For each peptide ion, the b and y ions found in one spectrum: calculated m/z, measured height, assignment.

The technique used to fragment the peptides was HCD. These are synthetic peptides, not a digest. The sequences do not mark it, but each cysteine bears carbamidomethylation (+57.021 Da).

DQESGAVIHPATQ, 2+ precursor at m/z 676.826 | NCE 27
147.076,10.4 "y1"
244.093,100.0 "b2"
248.124,11.3 "y2"
319.161,0.8 "y3"
373.135,33.6 "b3"
383.216,0.4 "y7++"
416.214,33.6 "y4"
418.735,0.1 "y8++"
447.246,0.2 "y9++"
460.167,7.2 "b4"
490.762,0.3 "y10++"
517.189,1.7 "b5"
553.267,17.1 "b11++"
553.273,17.1 "y5"
555.283,0.7 "y11++"
588.226,6.0 "b6"
603.791,0.3 "b12++"
666.357,16.3 "y6"
687.294,3.4 "b7"
765.425,15.5 "y7"
800.378,1.3 "b8"
836.462,7.5 "y8"
893.484,19.9 "y9"
937.437,3.0 "b9"
980.516,29.7 "y10"
1034.490,0.2 "b10"
1105.527,1.6 "b11"
1109.559,23.6 "y11"
1206.575,1.8 "b12"

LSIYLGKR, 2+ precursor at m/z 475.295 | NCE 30
175.119,10.3 "y1"
201.123,28.1 "b2"
237.163,1.0 "y4++"
303.214,2.4 "y2"
314.207,5.0 "b3"
318.695,12.5 "y5++"
360.235,30.3 "y3"
375.237,28.8 "y6++"
418.753,33.5 "y7++"
473.319,46.6 "y4"
477.271,3.8 "b4"
590.355,0.4 "b5"
636.383,100.0 "y5"
749.467,46.6 "y6"
836.499,44.8 "y7"

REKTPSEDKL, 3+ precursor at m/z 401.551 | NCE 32
132.102,27.9 "y1"
258.150,41.6 "b4++"
260.197,20.9 "y2"
286.151,23.3 "b2"
296.153,2.2 "y5++"
306.677,4.3 "b5++"
344.679,35.8 "y6++"
350.193,3.1 "b6++"
375.224,17.3 "y3"
414.246,100.0 "b3"
414.714,6.2 "b7++"
472.228,15.4 "b8++"
504.266,10.4 "y4"
515.294,23.2 "b4"
523.772,3.8 "y9++"
536.275,14.2 "b9++"
591.298,42.0 "y5"
688.351,30.9 "y6"
699.378,3.2 "b6"
828.421,11.0 "b7"
943.448,18.0 "b8"

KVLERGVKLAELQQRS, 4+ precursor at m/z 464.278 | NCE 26
106.050,2.9 "y1"
195.608,1.6 "y3++"
228.171,3.0 "b2"
259.638,12.9 "y4++"
262.151,9.0 "y2"
313.703,1.4 "b5++"
316.180,21.0 "y5++"
341.894,1.8 "b9+++"
365.573,6.7 "b10+++"
380.701,2.3 "y6++"
390.210,77.7 "y3"
391.748,3.9 "b7++"
408.587,15.7 "b11+++"
410.238,0.5 "y11+++"
416.220,2.5 "y7++"
446.282,41.9 "b12+++"
462.272,5.9 "y12+++"
472.762,1.7 "y8++"
488.968,10.0 "b13+++"
505.286,3.3 "y13+++"
512.337,8.8 "b9++"
518.268,91.9 "y4"
531.654,1.6 "b14+++"
542.981,67.5 "y14+++"
547.856,9.2 "b10++"
576.004,100.0 "y15+++"
583.688,0.9 "b15+++"
612.377,18.8 "b11++"
614.854,1.9 "y11++"
631.352,29.4 "y5"
668.919,10.1 "b12++"
683.420,1.8 "b6"
732.948,1.1 "b13++"
757.426,1.0 "y13++"
760.395,8.6 "y6"
782.488,3.2 "b7"
831.432,4.5 "y7"
944.516,0.7 "y8"

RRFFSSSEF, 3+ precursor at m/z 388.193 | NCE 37
157.108,7.9 "b2++"
166.086,100.0 "y1"
230.643,6.0 "b3++"
304.177,7.2 "b4++"
313.210,1.9 "b2"
347.693,12.3 "b5++"
391.209,10.3 "b6++"
434.725,9.6 "b7++"
499.246,5.1 "b8++"
607.346,3.5 "b4"
694.378,3.4 "b5"
781.410,7.3 "b6"

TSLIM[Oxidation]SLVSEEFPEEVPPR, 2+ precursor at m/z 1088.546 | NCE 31
175.119,11.8 "y1"
302.171,16.9 "b3"
369.224,100.0 "y3"
415.255,8.0 "b4"
468.293,14.5 "y4"
562.291,5.7 "b5"
649.323,4.7 "b6"
726.378,8.5 "y6"
762.407,5.5 "b7"
823.431,53.2 "y7"
861.475,4.7 "b8"
970.499,31.4 "y8"
1099.542,17.1 "y9"
1228.584,19.0 "y10"
1315.616,76.4 "y11"
1414.685,54.1 "y12"
1614.801,26.7 "y14"

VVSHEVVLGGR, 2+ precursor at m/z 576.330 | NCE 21
175.119,0.9 "y1"
199.144,8.2 "b2"
232.140,0.9 "y2"
286.176,2.1 "b3"
289.162,7.9 "y3"
402.246,6.8 "y4"
423.235,6.6 "b4"
433.746,20.9 "y8++"
477.262,100.0 "y9++"
501.314,9.0 "y5"
526.796,12.4 "y10++"
552.278,11.7 "b5"
600.383,13.7 "y6"
651.346,7.8 "b6"
729.425,13.4 "y7"
750.414,4.2 "b7"
863.499,4.1 "b8"
866.484,3.3 "y8"
920.520,1.3 "b9"
953.516,16.6 "y9"

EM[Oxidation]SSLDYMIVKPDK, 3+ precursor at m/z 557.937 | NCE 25
147.113,13.5 "y1"
262.140,1.1 "y2"
277.085,8.2 "b2"
293.682,1.4 "y5++"
350.224,5.2 "y6++"
359.193,15.9 "y3"
364.117,1.0 "b3"
415.744,6.0 "y7++"
487.287,10.9 "y4"
497.276,12.3 "y8++"
554.789,36.4 "y9++"
586.356,21.8 "y5"
611.331,31.7 "y10++"
654.847,26.0 "y11++"
679.260,3.9 "b6"
698.363,100.0 "y12++"
699.440,19.0 "y6"
763.349,0.9 "b13++"
771.881,3.0 "y13++"
830.480,7.2 "y7"
842.324,3.5 "b7"
973.364,1.9 "b8"
993.544,3.3 "y8"
1108.571,4.0 "y9"

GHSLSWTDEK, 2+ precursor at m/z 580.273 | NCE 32
147.113,37.3 "y1"
195.088,100.0 "b2"
276.155,32.1 "y2"
282.120,26.0 "b3"
391.182,9.5 "y3"
395.204,6.2 "b4"
482.236,9.5 "b5"
492.230,15.2 "y4"
551.762,12.8 "y9++"
668.315,10.6 "b6"
678.309,14.6 "y5"
765.341,21.4 "y6"
878.425,23.6 "y7"
884.390,12.8 "b8"
965.457,70.9 "y8"
1013.432,6.3 "b9"

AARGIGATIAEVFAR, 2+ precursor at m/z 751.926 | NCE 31
143.081,12.4 "b2"
175.119,100.0 "y1"
246.156,9.3 "y2"
299.183,66.3 "b3"
356.204,7.2 "b4"
393.224,13.8 "y3"
406.243,10.9 "b9++"
441.761,20.6 "b10++"
469.288,6.5 "b5"
492.293,83.7 "y4"
506.283,34.5 "b11++"
526.310,2.6 "b6"
555.817,12.8 "b12++"
597.347,6.2 "b7"
621.336,7.2 "y5"
629.351,2.9 "b13++"
680.888,18.5 "y13++"
692.373,23.8 "y6"
698.394,11.3 "b8"
716.407,6.4 "y14++"
805.457,14.6 "y7"
811.478,14.3 "b9"
882.516,14.0 "b10"
906.504,24.5 "y8"
977.541,17.5 "y9"
1011.558,72.3 "b11"
1034.563,65.4 "y10"
1110.627,27.4 "b12"
1147.647,9.9 "y11"
1204.668,53.3 "y12"
1257.695,12.5 "b13"
1328.732,22.9 "b14"